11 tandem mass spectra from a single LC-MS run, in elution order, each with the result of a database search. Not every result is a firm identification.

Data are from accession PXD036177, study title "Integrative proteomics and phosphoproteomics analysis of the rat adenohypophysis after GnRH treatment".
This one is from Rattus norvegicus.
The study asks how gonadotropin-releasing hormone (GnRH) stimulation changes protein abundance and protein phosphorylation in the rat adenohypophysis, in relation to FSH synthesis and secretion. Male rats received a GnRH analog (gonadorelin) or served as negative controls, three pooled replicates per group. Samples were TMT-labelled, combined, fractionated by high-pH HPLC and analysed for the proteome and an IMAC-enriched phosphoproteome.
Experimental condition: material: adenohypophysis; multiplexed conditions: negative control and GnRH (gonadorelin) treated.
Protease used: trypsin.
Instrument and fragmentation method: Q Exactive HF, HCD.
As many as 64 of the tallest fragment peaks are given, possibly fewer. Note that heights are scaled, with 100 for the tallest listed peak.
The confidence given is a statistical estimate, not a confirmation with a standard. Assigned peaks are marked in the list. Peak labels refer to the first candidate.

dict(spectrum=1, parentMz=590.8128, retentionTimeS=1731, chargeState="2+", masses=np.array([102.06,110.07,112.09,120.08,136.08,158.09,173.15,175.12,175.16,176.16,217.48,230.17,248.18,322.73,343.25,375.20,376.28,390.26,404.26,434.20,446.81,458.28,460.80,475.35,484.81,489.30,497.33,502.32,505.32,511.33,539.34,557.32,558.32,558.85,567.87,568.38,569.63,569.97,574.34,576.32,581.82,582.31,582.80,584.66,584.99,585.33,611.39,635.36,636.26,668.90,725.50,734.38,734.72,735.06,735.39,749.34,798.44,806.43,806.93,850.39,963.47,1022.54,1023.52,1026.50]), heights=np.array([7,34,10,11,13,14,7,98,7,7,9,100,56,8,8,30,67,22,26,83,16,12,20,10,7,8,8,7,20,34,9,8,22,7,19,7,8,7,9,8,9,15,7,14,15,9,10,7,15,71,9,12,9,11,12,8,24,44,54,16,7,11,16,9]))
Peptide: unknown

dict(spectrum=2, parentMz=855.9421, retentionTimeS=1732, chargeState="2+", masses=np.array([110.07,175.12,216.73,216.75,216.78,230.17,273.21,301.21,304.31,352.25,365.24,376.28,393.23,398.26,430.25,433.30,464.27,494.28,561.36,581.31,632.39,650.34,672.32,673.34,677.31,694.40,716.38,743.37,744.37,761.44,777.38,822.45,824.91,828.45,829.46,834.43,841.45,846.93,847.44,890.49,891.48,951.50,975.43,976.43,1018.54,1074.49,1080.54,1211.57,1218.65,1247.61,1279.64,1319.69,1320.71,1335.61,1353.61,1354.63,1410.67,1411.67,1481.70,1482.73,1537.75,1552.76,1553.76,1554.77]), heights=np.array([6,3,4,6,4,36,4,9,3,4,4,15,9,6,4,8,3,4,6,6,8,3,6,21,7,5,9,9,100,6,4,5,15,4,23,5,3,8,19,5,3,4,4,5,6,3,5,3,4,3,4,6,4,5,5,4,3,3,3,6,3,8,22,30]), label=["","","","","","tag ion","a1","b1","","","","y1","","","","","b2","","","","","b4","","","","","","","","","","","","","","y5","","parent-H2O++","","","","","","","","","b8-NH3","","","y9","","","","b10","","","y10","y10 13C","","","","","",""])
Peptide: (tmt)-AYGENIGYSEK(tmt) plus a sodium ion in place of a proton (+21.982 Da), site not determined, probability 40%; else anything else, probability 60%

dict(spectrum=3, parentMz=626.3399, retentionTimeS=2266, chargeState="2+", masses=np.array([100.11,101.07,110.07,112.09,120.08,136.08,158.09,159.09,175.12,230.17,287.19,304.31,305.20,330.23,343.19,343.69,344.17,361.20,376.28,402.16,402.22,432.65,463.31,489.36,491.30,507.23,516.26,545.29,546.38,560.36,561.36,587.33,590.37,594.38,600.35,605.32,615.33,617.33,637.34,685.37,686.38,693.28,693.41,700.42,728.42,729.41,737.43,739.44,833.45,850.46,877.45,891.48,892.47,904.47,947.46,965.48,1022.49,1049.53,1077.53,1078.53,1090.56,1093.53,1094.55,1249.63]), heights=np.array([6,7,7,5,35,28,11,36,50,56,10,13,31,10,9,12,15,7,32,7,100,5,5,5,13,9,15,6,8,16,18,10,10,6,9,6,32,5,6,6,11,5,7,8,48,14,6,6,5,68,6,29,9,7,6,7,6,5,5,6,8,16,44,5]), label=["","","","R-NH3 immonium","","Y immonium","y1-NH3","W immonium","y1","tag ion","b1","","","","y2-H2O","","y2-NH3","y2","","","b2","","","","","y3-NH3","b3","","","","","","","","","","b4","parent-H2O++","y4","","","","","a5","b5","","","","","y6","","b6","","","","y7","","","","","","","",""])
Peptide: (tmt)-GN(deam)NVLYWR, probability 99%
PTMs: a TMT 6/10/11-plex tag on the N-terminus and deamidation on N2
Formula: C55[13C]4H87N14[15N]O15
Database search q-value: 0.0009
Residues the ladder does not order: none

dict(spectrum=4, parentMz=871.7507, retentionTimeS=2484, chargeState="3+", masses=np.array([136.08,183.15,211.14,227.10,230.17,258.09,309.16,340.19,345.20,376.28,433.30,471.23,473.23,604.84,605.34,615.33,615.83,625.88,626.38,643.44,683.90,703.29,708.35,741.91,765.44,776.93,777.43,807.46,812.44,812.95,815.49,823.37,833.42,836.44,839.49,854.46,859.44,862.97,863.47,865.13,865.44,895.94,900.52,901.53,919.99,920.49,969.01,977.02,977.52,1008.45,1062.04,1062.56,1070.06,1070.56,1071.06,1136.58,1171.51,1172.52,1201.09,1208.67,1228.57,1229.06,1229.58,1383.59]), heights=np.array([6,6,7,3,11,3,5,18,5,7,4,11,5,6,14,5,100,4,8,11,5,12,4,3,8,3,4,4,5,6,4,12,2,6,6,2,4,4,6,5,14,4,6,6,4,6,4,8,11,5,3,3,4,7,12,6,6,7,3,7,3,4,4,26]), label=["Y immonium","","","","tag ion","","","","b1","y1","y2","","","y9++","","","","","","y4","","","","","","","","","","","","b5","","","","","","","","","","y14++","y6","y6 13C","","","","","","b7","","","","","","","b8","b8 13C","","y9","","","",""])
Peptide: (tmt)-DFSEDQGYPDPPNPC(cam)PLGK(tmt) with a sodium ion in place of a proton (+21.982 Da); the site is not settled, probability 90%
Protein: Neuroendocrine protein 7B2 (Scg5, P27682)
Protein positions: 104-122

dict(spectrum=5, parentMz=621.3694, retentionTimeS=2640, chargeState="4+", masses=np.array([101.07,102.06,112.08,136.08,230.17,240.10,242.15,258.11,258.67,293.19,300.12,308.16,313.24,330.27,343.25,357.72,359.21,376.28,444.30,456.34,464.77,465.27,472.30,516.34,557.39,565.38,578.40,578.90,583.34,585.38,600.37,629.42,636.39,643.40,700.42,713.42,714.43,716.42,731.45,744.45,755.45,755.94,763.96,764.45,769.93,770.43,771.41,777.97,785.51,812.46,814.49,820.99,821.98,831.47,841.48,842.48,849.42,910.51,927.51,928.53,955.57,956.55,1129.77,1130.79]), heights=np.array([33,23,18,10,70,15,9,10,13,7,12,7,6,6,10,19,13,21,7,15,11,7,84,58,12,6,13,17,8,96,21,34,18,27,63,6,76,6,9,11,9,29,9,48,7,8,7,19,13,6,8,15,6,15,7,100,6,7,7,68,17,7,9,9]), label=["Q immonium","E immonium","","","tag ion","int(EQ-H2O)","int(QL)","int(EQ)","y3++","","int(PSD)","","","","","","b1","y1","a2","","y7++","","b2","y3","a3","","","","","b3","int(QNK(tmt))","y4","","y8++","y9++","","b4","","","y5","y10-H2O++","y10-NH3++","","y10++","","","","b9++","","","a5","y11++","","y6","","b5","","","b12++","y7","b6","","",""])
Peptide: (tmt)-ELIEQLQNK(tmt)PSDLGT(-h2o)K(tmt), probability 90%
PTMs: a TMT 6/10/11-plex tag on the N-terminus, a TMT 6/10/11-plex tag on K9, dehydration on T15 and a TMT 6/10/11-plex tag on K16
Formula: C102[13C]12H191N24[15N]3O33
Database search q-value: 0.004
Protein: Stress-induced-phosphoprotein 1 (Stip1, O35814)
Protein positions: 154-169
Residues the ladder does not order: G14-T15

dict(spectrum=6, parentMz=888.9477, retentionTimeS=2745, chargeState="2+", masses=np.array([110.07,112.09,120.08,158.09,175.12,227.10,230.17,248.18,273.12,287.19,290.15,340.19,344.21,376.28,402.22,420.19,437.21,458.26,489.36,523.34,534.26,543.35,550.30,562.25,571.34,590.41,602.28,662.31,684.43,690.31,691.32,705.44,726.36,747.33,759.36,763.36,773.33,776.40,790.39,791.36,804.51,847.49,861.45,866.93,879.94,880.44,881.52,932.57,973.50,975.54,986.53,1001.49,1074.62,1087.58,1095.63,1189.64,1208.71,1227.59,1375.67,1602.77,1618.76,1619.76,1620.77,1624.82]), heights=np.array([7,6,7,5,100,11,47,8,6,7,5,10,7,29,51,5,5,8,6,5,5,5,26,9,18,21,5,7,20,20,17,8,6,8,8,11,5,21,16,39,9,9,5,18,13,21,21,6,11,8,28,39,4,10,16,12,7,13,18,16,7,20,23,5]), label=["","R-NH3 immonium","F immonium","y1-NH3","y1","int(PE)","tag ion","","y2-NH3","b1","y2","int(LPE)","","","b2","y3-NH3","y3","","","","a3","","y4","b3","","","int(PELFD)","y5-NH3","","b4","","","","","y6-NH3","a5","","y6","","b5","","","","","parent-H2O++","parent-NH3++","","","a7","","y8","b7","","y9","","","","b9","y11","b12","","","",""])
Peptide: (tmt)-GDC(cam)QTPLPELFDR, probability 99%
PTMs: a TMT 6/10/11-plex tag on the N-terminus and carbamidomethylation on C3
Formula: C74[13C]4H122N19[15N]O25S
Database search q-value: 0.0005
Protein: Prolactin (Prl, P01237)
Protein positions: 36-48
Residues the ladder does not order: P6-L7, P8-E9

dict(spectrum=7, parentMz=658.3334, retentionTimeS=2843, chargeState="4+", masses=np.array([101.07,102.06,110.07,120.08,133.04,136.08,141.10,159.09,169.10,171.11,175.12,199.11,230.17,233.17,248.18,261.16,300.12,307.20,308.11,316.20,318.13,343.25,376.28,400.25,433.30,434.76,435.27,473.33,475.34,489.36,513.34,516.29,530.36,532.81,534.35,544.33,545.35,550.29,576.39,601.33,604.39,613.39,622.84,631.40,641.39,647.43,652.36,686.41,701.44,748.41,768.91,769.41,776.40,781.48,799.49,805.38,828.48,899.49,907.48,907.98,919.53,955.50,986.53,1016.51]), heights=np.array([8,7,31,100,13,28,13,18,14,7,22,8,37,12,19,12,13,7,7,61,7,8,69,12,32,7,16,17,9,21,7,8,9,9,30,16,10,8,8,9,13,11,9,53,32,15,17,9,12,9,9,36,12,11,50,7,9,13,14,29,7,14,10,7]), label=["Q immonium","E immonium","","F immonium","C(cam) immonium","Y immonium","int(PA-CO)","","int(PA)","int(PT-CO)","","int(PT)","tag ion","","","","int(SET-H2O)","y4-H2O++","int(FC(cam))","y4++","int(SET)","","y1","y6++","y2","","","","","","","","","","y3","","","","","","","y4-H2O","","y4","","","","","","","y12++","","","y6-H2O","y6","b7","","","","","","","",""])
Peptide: YSIQNAQAAFC(cam)FSETIPAPTGK(tmt), probability 90%
PTMs: carbamidomethylation on C11 and a TMT 6/10/11-plex tag on K22
Formula: C115[13C]4H181N28[15N]O36S
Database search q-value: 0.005
Protein: Somatotropin (Gh1, P01244)
Protein positions: 68-89
Residues the ladder does not order: Y1-Q7, A8-F10, C11-I16, P17-A18

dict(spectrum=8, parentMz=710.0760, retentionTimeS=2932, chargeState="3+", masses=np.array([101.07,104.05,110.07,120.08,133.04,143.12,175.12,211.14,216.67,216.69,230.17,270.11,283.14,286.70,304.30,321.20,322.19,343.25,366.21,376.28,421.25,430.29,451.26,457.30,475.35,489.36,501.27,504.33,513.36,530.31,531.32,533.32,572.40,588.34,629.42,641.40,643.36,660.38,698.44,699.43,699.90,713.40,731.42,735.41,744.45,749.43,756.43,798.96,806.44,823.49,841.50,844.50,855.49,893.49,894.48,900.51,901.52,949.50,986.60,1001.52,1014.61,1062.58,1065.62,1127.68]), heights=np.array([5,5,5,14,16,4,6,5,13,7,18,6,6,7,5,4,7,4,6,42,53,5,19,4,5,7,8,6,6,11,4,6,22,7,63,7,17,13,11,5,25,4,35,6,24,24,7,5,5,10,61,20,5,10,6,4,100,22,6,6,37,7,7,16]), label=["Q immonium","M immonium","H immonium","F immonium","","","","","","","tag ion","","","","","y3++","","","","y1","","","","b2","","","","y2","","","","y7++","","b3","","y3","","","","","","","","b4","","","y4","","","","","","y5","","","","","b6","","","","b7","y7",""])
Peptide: (tmt)-NLMFVDIPIVDHQK(tmt) isolated at M+1, probability 99%
PTMs: a TMT 6/10/11-plex tag on the N-terminus and a TMT 6/10/11-plex tag on K14
Formula: C92[13C]8H161N21[15N]2O25S
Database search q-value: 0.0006
Protein: Mannan-binding lectin serine protease 2 (Masp2, Q9JJS8)
Protein positions: 583-596
Residues the ladder does not order: N1-L2, V5-D6, P8-I9
Probable co-eluting peptide: (tmt)-TVTEALGILC(cam)PNGPVK(tmt) [z=3] - b2 430.29, y2 475.35, y3 572.40, y4 629.42, b4 660.38, b5 731.42, b6 844.50, b7 901.52, b8 1014.61, b9 1127.68

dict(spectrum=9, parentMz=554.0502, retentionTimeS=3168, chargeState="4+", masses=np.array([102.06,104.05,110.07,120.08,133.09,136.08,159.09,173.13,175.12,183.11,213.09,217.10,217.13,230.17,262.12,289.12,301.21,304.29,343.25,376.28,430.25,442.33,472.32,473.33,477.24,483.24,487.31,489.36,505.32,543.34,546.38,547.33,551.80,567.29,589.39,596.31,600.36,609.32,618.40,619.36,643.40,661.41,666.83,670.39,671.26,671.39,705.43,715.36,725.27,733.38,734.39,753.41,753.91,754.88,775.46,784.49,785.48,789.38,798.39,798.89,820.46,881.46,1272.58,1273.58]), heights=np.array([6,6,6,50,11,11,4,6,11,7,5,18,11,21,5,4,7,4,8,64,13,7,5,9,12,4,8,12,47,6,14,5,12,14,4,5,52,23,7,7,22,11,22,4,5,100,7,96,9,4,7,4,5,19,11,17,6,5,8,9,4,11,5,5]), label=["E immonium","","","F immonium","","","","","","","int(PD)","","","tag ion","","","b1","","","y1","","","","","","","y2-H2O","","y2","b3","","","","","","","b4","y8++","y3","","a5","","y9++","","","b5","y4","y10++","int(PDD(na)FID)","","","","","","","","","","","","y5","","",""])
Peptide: (tmt)-AELGALPDDFIDSLEK(tmt) + a sodium ion in place of a proton (+21.982 Da) (site open), probability 90%
Protein: Neurolysin, mitochondrial (Nln, P42676)
Protein positions: 218-233

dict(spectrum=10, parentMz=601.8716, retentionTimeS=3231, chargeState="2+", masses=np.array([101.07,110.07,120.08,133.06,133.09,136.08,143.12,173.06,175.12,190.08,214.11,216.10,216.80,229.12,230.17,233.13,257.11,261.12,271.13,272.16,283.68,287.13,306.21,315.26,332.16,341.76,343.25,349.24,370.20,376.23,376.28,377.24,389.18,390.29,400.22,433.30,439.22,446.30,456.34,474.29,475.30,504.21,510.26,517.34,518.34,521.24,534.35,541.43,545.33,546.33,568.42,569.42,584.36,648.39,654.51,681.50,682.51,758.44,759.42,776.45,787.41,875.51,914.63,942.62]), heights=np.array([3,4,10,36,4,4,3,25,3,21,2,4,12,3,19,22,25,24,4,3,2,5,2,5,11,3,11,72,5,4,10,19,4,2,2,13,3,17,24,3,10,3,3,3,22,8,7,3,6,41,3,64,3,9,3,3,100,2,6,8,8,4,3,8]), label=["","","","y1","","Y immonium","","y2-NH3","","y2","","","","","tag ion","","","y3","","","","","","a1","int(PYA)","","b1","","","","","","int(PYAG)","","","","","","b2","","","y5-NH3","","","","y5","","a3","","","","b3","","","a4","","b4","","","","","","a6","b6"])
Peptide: (tmt)-ILLLPYAGN, probability 99%
PTMs: a TMT 6/10/11-plex tag on the N-terminus
Formula: C55[13C]4H96N11[15N]O14
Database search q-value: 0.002
Protein: Serpin B6 (Serpinb6a, A0ABK0LM84)
Protein positions: 284-292
Residues the ladder does not order: P5-Y6

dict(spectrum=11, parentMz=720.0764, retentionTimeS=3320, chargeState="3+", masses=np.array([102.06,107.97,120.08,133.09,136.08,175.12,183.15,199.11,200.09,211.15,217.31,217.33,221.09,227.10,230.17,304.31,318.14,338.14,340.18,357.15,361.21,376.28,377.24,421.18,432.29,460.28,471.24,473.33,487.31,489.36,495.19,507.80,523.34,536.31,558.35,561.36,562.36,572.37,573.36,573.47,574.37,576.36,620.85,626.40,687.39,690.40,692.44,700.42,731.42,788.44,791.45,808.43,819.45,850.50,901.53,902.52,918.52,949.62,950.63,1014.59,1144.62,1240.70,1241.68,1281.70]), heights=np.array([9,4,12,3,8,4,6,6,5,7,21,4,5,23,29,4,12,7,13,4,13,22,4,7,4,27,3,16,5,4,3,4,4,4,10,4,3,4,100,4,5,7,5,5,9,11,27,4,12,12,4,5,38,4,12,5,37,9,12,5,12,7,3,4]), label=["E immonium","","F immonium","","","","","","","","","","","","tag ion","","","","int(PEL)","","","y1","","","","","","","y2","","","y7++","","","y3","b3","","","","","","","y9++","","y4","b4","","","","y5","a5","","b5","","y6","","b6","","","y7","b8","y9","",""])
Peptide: (tmt)-ALFEEVPELLTEAE(-h2o)K(tmt), probability 40%; else (tmt)-ALFEEVPELLTE(-h2o)AEK(tmt), probability 25%; else (tmt)-ALFEEVPELLT(-h2o)EAEK(tmt), probability 25%
Protein: Bifunctional purine biosynthesis protein ATIC (Atic, O35567)
Protein positions: 510-524